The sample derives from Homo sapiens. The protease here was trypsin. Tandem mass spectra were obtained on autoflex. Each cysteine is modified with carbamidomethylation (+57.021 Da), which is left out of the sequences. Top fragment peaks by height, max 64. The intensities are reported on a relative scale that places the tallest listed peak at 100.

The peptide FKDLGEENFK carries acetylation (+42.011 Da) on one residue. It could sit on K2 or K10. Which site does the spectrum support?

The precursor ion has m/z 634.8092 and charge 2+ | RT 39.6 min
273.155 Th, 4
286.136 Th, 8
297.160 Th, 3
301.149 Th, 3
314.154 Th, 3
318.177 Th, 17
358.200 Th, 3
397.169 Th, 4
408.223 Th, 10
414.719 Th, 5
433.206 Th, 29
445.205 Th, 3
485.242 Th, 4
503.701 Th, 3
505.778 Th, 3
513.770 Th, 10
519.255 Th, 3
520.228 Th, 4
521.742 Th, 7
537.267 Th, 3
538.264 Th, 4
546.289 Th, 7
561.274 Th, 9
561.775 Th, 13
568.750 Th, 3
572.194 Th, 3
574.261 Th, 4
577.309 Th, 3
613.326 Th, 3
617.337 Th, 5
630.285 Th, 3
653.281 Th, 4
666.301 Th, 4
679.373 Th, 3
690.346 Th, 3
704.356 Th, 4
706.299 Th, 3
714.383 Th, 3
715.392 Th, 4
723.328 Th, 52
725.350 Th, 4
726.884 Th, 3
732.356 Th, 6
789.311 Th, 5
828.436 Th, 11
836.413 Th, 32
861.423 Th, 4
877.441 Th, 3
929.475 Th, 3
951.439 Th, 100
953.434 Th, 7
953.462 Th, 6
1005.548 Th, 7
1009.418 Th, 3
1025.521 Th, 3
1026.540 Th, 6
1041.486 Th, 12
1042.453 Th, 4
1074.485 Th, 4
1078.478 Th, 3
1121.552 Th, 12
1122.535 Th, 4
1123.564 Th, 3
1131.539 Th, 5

There is a fit between y6 at 723.328, y7 at 836.413 and y8 at 951.439 and K2, and none between y6 at 723.328, y7 at 836.413 and y8 at 951.439 and K10. The site is K2, and the peptide is written FK(+42.01)DLGEENFK.

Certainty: highly likely, 90%
What each peak is: 286.136 internal K(+42.01)D, 318.177 b2, 408.223 y3, 433.206 b3, 519.255 y4-18, 537.267 y4, 546.289 b4, 561.274 y9^2, 666.301 y5, 704.356 a6, 706.299 y6-17, 723.328 y6, 732.356 b6, 836.413 y7, 951.439 y8, 1121.552 y9